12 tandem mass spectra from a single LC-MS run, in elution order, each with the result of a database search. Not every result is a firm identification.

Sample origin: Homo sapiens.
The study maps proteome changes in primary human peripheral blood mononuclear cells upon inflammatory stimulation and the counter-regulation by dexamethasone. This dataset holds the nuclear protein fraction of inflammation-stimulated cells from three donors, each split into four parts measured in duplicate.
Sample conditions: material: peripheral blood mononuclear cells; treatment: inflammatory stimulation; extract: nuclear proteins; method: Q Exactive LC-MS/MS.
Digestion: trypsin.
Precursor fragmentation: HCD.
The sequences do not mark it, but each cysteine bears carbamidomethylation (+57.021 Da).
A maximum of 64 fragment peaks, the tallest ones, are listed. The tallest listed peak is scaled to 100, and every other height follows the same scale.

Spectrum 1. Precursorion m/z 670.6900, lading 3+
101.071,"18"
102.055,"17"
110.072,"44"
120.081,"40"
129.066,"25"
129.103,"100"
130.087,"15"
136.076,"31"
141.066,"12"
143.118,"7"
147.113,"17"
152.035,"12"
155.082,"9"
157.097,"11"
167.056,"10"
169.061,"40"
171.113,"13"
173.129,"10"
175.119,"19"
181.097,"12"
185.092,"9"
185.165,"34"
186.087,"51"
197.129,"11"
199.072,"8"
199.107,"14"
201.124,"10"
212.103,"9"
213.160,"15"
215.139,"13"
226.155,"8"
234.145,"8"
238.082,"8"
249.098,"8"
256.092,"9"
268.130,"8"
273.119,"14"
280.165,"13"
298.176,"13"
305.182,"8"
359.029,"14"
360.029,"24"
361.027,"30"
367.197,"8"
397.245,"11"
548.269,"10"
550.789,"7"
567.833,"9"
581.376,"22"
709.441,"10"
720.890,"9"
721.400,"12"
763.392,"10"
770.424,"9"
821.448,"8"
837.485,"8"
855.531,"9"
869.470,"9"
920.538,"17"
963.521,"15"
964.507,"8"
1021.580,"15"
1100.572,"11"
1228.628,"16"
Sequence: GQSPTVVLGAHSLSKNEASK - 0.99
From protein: Granzyme K (GZMK, P49863)
Annotated peaks:
ion	m/z
immonium Q	101.071
immonium E	102.055
immonium H	110.072
y1-H2O	129.103
y1-NH3	130.087
y1	147.113
b2-NH3	169.061
b2	186.087
y2	234.145
b3-NH3	256.092
b3	273.119
internal PTV-H2O	280.165
internal PTV	298.176
y3	305.182
internal PTVV	397.245
y5	548.269
y10++	550.789
y14++	720.890
y7	763.392
y15++	770.424
b9-H2O	821.448
y17++	869.470
y9	963.521
y10	1100.572
y12	1228.628

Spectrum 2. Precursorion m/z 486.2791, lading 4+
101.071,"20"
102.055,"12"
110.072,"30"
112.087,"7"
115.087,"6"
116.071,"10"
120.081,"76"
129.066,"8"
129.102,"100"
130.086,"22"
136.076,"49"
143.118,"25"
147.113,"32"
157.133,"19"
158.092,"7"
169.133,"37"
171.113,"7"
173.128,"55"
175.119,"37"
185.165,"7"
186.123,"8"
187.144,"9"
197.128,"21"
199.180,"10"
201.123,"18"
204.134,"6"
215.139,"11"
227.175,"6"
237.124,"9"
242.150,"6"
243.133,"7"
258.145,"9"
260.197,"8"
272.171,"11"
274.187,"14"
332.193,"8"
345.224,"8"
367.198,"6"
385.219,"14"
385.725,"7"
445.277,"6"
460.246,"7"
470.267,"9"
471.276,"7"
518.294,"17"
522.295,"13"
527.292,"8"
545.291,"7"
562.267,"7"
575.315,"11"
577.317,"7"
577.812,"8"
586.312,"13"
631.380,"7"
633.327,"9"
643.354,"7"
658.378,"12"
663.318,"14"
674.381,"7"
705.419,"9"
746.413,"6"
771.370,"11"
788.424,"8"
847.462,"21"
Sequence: SSKELLLQPVTISRNEK - 0.90
From protein: Actin-related protein 2/3 complex subunit 4 (ARPC4, P59998)
Annotated peaks:
ion	m/z
immonium Q	101.071
immonium E	102.055
immonium R-NH3	112.087
y1-H2O	129.102
y1-NH3	130.086
y1	147.113
y2-H2O	258.145
y9++	522.295
b5	545.291
y10-H2O++	577.317
y10-NH3++	577.812
y5	633.327
b6	658.378
y6	746.413
y7	847.462

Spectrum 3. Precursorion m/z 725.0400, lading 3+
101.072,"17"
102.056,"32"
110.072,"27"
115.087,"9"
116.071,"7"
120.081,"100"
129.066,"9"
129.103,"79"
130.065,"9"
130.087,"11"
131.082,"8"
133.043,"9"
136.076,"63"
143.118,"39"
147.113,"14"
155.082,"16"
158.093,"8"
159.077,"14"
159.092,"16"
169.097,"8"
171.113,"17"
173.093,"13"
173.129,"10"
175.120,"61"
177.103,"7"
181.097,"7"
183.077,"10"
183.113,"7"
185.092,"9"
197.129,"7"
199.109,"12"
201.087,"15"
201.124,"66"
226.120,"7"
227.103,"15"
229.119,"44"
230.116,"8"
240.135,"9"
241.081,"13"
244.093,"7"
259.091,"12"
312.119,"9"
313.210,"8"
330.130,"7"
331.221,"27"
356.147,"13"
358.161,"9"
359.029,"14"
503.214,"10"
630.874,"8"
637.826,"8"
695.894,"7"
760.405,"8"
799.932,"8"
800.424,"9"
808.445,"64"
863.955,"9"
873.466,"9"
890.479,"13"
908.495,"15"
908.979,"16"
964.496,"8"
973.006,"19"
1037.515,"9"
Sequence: VEEAEPEEFVVEKVLDRR - 0.90
From protein: Chromobox protein homolog 3 (CBX3, Q13185)
Annotated peaks:
ion	m/z
immonium E	102.056
immonium F	120.081
y1-NH3	158.093
y1	175.120
a2	201.124
b2	229.119
internal EEA-H2O	312.119
y2-H2O	313.210
internal EEA	330.130
y2	331.221
internal EPE	356.147
b3	358.161
internal PEEF	503.214
y10++	630.874
y13-NH3++	799.932
y13++	808.445
y14-H2O++	863.955
y15++	908.495
y16-NH3++	964.496
y16++	973.006
y17++	1037.515

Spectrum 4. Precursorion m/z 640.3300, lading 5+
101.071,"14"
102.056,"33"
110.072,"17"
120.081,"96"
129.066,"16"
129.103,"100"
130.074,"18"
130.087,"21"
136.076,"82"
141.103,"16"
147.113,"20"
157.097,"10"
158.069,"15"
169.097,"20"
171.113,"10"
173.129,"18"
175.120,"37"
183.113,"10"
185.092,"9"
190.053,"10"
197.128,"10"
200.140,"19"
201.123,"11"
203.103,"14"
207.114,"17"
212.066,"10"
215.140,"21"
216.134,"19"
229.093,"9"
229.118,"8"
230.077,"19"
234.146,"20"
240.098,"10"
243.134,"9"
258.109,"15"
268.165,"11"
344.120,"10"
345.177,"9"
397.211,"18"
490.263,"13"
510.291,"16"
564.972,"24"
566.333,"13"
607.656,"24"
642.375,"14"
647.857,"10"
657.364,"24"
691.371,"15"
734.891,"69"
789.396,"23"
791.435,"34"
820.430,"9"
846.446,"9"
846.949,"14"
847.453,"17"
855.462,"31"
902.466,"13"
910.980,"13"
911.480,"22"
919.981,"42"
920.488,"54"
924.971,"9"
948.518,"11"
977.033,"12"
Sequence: SKELTTEIDN[Deamidated]NIEQISSYKSEITELRR - 0.50; alternatively SKELTTEIDNN[Deamidated]IEQISSYKSEITELRR - 0.30
Same sequence; the site is what is uncertain.
From protein: Keratin, type I cytoskeletal 10 (KRT10, P13645)
Annotated peaks (best match):
ion	m/z
immonium Q	101.071
immonium E	102.056
immonium Y	136.076
y1	175.120
b2	216.134
b3	345.177
y12+++	490.263
y9++	566.333
y10++	647.857
y5-NH3	657.364
y11++	691.371
y12++	734.891
b7	789.396
y13++	791.435
y14-H2O++	846.446
y14-NH3++	846.949
y14-NH3++ M+1	847.453
y14++	855.462
y15-H2O++	910.980
y15-NH3++	911.480
y15++	919.981
y15++ M+1	920.488

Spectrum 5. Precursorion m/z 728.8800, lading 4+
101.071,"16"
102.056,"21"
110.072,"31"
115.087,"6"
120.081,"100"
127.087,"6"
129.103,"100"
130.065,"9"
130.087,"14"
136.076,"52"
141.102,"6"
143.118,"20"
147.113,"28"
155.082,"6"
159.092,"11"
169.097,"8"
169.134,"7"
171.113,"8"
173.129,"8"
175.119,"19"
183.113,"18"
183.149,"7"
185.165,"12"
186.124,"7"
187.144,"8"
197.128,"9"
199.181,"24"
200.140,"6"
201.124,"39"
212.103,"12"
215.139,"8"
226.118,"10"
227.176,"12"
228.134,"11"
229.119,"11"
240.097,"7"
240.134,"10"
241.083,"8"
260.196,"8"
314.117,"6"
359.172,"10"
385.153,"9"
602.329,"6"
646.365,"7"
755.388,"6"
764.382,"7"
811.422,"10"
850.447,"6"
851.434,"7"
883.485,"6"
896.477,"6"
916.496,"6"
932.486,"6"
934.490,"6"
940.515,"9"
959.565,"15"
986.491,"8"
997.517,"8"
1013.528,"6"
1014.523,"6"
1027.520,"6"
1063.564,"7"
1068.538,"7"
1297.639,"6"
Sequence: EVVQNFAKEFVISDRKELEEDFIK - 0.90
From protein: Coactosin-like protein (COTL1, Q14019)
Annotated peaks:
ion	m/z
immonium Q	101.071
a1	102.056
immonium F	120.081
y1-H2O	129.103
y1-NH3	130.087
y1	147.113
a2	201.124
b2	229.119
y2	260.196
y13++	811.422
b8	916.496
y15++	934.490
b9-H2O	1027.520

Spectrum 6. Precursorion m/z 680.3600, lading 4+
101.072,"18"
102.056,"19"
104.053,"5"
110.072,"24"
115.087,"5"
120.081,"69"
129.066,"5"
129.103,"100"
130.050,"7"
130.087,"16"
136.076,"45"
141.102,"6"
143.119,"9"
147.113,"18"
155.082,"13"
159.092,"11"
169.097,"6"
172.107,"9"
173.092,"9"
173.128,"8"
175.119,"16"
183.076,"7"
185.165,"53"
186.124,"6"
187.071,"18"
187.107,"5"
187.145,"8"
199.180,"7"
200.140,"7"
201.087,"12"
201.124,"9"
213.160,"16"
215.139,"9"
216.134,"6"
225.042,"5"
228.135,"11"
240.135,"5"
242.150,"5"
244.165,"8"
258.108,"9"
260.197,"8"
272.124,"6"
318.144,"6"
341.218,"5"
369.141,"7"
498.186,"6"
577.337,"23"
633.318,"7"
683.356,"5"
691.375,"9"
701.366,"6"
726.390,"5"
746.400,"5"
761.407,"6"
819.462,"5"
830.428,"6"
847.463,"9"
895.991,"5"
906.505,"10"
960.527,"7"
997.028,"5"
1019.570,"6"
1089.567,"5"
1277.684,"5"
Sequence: IVQAEGEAEAAKMLGEALSKNPGYIK selected as M+1 - 0.90
From protein: Prohibitin-2 (PHB2, Q99623)
Annotated peaks:
ion	m/z
immonium Q	101.072
immonium E	102.056
immonium M	104.053
y1-H2O	129.103
y1-NH3	130.087
immonium Y	136.076
y1	147.113
a2	185.165
b2	213.160
internal AEG	258.108
y2	260.197
internal AEA	272.124
internal PGY	318.144
b3	341.218
y5	577.337
y6	691.375
y21+++	726.390
y7	819.462
y17++	895.991
y8	906.505
y18++	960.527
y9	1019.570

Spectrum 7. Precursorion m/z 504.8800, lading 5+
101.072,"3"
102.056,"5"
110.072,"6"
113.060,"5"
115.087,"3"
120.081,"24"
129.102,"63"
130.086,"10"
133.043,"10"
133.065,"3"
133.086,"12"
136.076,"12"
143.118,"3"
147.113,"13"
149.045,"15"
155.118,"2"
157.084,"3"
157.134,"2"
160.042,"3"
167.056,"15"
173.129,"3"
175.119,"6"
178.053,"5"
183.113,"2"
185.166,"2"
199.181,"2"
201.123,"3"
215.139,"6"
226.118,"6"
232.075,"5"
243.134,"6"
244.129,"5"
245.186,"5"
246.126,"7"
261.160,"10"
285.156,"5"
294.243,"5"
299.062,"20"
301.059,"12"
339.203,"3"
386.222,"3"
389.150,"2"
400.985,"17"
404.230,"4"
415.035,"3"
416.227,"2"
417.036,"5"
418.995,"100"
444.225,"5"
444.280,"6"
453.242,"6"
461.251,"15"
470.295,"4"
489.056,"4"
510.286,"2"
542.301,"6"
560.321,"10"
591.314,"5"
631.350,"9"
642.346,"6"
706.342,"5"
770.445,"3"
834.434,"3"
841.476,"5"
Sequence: KFQGVACLDKLIELAKDM[Oxidation]PSLK - 0.90
From protein: Myeloid cell nuclear differentiation antigen (MNDA, P41218)
Annotated peaks:
ion	m/z
immonium Q	101.072
immonium E	102.056
immonium F	120.081
y1-H2O	129.102
y1-NH3	130.086
immonium C(cam)	133.043
y1	147.113
internal QGV	285.156
b3-H2O	386.222
internal CLD	389.150
b3	404.230
b4-NH3	444.225
y4	444.280
y8++	453.242
b4	461.251
internal LDKL	470.295
b5-H2O	542.301
b5	560.321
y5	591.314
b6	631.350
y6-CH4SO	642.346
y6	706.342
y7-CH4SO	770.445
y7	834.434
y8-CH4SO	841.476

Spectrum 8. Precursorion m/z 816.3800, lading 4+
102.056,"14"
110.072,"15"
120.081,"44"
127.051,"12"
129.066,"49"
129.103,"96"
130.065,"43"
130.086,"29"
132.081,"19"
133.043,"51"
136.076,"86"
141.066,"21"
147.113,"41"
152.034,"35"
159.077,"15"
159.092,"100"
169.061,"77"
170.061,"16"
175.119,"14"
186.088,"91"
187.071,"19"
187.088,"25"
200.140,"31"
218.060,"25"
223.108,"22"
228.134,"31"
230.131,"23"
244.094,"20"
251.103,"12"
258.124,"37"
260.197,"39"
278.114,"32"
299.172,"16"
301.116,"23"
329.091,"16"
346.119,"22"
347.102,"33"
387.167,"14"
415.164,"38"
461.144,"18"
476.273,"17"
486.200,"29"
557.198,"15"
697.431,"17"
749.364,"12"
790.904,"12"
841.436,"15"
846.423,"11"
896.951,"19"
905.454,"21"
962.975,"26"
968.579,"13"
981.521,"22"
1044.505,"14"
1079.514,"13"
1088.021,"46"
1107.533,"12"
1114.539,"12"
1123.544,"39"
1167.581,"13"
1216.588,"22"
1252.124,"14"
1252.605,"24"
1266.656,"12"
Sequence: GQCGENLAWASYDQTGKEVADRWYSEIK selected as M+1 - 0.90
From protein: Golgi-associated plant pathogenesis-related protein 1 (GLIPR2, Q9H4G4)
Annotated peaks:
ion	m/z
immonium E	102.056
y1-H2O	129.103
y1-NH3	130.086
immonium C(cam)	133.043
immonium Y	136.076
internal AS-H2O	141.066
y1	147.113
internal AS	159.077
immonium W	159.092
b2-NH3	169.061
b2	186.088
internal GE	187.071
internal NL-CO	200.140
internal CG	218.060
internal SY-CO	223.108
internal NL	228.134
internal AW-CO	230.131
internal EN	244.094
internal SY	251.103
internal AW	258.124
y2	260.197
internal NLA	299.172
internal GEN	301.116
b3-NH3	329.091
b3	346.119
internal CGE	347.102
internal CGEN	461.144
y4	476.273
y19+++	749.364
y13++	790.904
y14++	841.436
y15-NH3++	896.951
y15++	905.454
y16++	962.975
y7	981.521
y17++	1044.505
y8-NH3	1079.514
y18++	1088.021
y19-H2O++	1114.539
y19++	1123.544
y9	1167.581
y20++	1216.588
y10	1266.656

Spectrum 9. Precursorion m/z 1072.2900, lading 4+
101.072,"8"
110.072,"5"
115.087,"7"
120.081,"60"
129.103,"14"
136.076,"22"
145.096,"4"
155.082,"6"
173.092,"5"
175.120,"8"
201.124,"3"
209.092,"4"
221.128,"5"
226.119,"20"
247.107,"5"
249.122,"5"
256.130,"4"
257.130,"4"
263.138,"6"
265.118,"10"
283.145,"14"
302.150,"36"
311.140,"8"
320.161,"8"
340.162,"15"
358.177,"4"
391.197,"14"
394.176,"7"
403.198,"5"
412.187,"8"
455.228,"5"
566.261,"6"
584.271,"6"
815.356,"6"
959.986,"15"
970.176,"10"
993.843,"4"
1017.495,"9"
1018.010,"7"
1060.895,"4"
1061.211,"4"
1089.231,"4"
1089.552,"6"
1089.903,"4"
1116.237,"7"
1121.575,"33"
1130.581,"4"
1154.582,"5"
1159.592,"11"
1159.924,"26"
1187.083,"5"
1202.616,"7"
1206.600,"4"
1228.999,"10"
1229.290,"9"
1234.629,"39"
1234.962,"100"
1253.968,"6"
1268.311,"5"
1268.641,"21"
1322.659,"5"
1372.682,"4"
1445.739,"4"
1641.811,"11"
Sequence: ATFYTPQN[Deamidated]PSSLAPAPLRPLEDREQLYSTILSHQCQR - 0.40; alternatively ATFYTPQ[Deamidated]NPSSLAPAPLRPLEDREQLYSTILSHQCQR - 0.30; alternatively ATFYTPQNPSSLAPAPLRPLEDREQLYSTILSHQCQR selected as M+1 - 0.20
From protein: G-protein-signaling modulator 3 (GPSM3, Q9Y4H4)
Annotated peaks (best match):
ion	m/z
immonium Q	101.072
immonium H	110.072
immonium F	120.081
immonium Y	136.076
a2	145.096
b2-H2O	155.082
b2	173.092
y1	175.120
internal SL	201.124
internal TF-CO	221.128
internal PQ	226.119
internal YT-H2O	247.107
internal TF	249.122
internal YT	265.118
internal FY-CO	283.145
b3-H2O	302.150
internal FY	311.140
b3	320.161
internal TFY-H2O	394.176
internal TFY	412.187
b5-H2O	566.261
b5	584.271
y6	815.356
y15++	959.986
y16++	1017.495
y28+++	1089.231
y29+++	1121.575
y30+++	1159.924
y19++	1187.083
y31+++	1202.616
y32+++	1234.962
y33+++	1268.641
y24-NH3++	1445.739

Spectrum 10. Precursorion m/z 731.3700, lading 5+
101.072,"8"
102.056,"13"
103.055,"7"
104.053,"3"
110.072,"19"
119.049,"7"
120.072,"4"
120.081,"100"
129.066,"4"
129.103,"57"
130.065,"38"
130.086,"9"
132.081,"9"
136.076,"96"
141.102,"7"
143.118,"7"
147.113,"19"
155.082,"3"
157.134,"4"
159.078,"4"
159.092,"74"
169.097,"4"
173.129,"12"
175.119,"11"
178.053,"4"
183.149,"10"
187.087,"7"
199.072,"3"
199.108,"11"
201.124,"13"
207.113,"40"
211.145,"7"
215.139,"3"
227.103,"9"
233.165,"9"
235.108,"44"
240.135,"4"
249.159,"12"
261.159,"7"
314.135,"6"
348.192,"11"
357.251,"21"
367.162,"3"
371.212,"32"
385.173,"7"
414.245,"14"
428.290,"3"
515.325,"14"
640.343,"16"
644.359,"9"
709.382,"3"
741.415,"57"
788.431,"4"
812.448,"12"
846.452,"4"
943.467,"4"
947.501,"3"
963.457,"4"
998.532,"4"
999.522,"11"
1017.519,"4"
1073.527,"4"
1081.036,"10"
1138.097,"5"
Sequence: YALYDATYETKESKKEDLVFIFWAPESAPLK - 0.90
Annotated peaks:
ion	m/z
immonium E	102.056
immonium F	120.081
y1-H2O	129.103
y1-NH3	130.086
immonium Y	136.076
internal AP-CO	141.102
y1	147.113
internal SA	159.078
immonium W	159.092
internal AP	169.097
internal PL-CO	183.149
internal PE-CO	199.108
a2	207.113
internal PL	211.145
internal PE	227.103
internal FI-CO	233.165
b2	235.108
y5-H2O++	249.159
internal FI	261.159
internal PES	314.135
b3	348.192
y3	357.251
y7++	371.212
internal APES	385.173
y4	428.290
y5	515.325
y6	644.359
y7	741.415
y8	812.448
y9	998.532

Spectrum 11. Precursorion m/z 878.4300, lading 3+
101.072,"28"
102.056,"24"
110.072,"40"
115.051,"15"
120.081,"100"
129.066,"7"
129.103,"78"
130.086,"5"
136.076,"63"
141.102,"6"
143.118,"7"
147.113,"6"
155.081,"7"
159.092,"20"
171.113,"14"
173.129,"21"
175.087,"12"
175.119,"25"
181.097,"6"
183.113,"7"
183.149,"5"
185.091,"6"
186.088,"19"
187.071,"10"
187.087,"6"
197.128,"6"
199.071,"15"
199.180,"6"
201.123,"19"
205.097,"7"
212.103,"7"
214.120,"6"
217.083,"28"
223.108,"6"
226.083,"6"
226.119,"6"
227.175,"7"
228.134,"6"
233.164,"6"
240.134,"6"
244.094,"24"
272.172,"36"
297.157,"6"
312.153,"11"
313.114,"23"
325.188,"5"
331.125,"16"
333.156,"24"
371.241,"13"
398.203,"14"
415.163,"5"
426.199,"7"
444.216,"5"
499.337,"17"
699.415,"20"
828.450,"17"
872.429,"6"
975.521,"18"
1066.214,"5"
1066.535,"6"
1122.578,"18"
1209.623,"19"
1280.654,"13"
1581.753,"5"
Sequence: GGESIFGQLYGDQASFFEAEKVPR selected as M+1 - 0.90
From protein: Peptidyl-prolyl cis-trans isomerase-like 4 (PPIL4, Q8WUA2)
Annotated peaks:
ion	m/z
immonium Q	101.072
immonium E	102.056
b2	115.051
immonium F	120.081
immonium Y	136.076
internal SI-CO	173.129
y1	175.119
internal SI-H2O	183.113
internal GQ	186.088
internal GE	187.071
internal VP	197.128
internal ES-H2O	199.071
internal SI	201.123
internal FG	205.097
internal ES	217.083
b3-H2O	226.083
b3	244.094
y2	272.172
b4-H2O	313.114
b4	331.125
internal FGQ	333.156
y3	371.241
b5-H2O	426.199
b5	444.216
y4	499.337
y6	699.415
y7	828.450
y15++	872.429
y8	975.521
y9	1122.578
y10	1209.623
y11	1280.654

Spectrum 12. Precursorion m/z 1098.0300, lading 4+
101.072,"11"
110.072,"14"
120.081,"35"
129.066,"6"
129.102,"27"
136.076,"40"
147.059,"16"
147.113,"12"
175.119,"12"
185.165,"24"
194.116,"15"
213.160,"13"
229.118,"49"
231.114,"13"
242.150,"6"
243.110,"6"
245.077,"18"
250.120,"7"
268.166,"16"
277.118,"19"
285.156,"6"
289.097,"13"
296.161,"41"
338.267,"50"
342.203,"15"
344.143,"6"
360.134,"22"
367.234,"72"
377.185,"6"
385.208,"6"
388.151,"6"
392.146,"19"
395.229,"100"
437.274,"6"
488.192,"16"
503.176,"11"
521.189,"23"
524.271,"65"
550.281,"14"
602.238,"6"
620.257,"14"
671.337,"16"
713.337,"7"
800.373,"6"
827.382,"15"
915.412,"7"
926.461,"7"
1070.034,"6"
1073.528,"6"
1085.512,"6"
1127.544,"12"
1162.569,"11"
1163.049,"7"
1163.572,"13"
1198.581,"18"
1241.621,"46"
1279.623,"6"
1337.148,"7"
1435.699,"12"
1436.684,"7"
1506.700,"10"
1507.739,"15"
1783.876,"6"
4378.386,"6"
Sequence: QALVEFEDVLGACNAVNYAADN[Deamidated]QIYIAGHPAFVNYSTSQK - 0.35; alternatively QALVEFEDVLGACNAVNYAADNQ[Deamidated]IYIAGHPAFVNYSTSQK - 0.25; alternatively QALVEFEDVLGACNAVNYAADNQIYIAGHPAFVNYSTSQK selected as M+1 - 0.25
From protein: Heterogeneous nuclear ribonucleoprotein L (HNRNPL, P14866)
Annotated peaks (best match):
ion	m/z
a1	101.072
immonium H	110.072
immonium F	120.081
internal GA	129.066
y1-H2O	129.102
immonium Y	136.076
y1	147.113
internal LV-CO	185.165
internal LV	213.160
internal VE	229.118
internal QI	242.150
internal ED	245.077
internal EF	277.118
internal NAV	285.156
internal GAC	289.097
b3-NH3	296.161
internal LVE	342.203
internal EDV	344.143
internal VNY	377.185
internal DVLG	385.208
internal FED	392.146
b4-NH3	395.229
internal EFED	521.189
b5-NH3	524.271
y5	550.281
b6-NH3	671.337
y6	713.337
b7-NH3	800.373
y7	827.382
b8-NH3	915.412
y8	926.461
y19++	1070.034
y9	1073.528
y20++	1127.544
y21++	1163.049
y22++	1198.581
y11	1241.621
y24++	1337.148
y13	1435.699